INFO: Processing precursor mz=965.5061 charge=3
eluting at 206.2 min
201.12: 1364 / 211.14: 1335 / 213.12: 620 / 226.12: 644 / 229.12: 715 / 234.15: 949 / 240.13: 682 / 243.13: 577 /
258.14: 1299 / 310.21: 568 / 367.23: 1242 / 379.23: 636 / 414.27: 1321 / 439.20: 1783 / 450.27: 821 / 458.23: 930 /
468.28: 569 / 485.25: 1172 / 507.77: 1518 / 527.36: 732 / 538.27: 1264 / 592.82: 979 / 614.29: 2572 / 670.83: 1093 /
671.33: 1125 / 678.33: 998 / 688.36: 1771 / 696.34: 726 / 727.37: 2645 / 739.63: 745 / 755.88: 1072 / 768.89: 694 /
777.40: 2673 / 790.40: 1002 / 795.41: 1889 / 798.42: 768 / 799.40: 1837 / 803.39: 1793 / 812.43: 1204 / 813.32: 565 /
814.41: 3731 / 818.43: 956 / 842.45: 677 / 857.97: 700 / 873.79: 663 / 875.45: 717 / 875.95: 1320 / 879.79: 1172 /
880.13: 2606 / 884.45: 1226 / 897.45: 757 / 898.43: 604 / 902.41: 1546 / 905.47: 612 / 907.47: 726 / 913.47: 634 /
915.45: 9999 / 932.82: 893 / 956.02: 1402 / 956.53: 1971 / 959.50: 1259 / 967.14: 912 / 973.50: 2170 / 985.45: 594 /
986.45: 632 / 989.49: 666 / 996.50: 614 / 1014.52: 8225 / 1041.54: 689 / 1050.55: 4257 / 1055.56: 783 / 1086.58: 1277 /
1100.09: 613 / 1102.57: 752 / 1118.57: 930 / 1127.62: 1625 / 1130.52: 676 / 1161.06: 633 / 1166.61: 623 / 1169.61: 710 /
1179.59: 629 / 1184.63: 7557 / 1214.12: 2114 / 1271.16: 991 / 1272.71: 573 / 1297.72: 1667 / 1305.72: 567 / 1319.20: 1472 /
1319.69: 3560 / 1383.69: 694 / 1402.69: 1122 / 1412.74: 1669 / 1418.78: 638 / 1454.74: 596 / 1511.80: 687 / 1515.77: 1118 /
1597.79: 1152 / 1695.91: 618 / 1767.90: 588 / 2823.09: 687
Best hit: VGTPIC[Nethylmaleimide]VPSKEFVDIGIVTSIESNHK
Certainty: 99%
Precursor mass error: +2.4 ppm
Matched intensity: 64%
Order not fixed by the main ion series: V1-G2, P4-I5, P8-F12, S23-K26
Peak labels: y4 = 485.25, y5 = 614.29, y6 = 727.37, y7 = 814.41, y8 = 915.45, y8²⁺ = 458.23, y9 = 1014.52, y9²⁺ = 507.77, y10 = 1127.62, y11 = 1184.63, y11²⁺ = 592.82, y12 = 1297.72, y13 = 1412.74, y14 = 1511.80, y19²⁺ = 1050.55, y20²⁺ = 1100.09, y21²⁺ = 1214.12, y23³⁺ = 879.79, y24³⁺ = 913.47, b3 = 258.14, b5 = 468.28, b6 = 696.34, b7 = 795.41, b12 = 1383.69, b14 = 1597.79, b14²⁺ = 799.40, b16 = 1767.90, b16²⁺ = 884.45, y8-H2O = 897.45, y8-NH3 = 898.43, y9-H2O = 996.50, y11-H2O = 1166.61, y19-H2O²⁺ = 1041.54, b3-H2O = 240.13, b5-H2O = 450.27, b6-H2O = 678.33, b7-H2O = 777.40, b14-H2O²⁺ = 790.40, b16-H2O²⁺ = 875.45, b16-NH3²⁺ = 875.95, parent-H2O³⁺ = 959.50, int VT = 201.12, int PI = 211.14, int DI = 229.12, int IE = 243.13, int PIC[Nethylmaleimide] = 439.20, int PIC[Nethylmaleimide]V = 538.27, int PSKEFV = 688.36, y23³⁺ iso1 = 880.13

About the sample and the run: The specimen is from Drosophila melanogaster. The protease here was trypsin. The spectra come from Q Exactive Plus, and fragmentation was by HCD.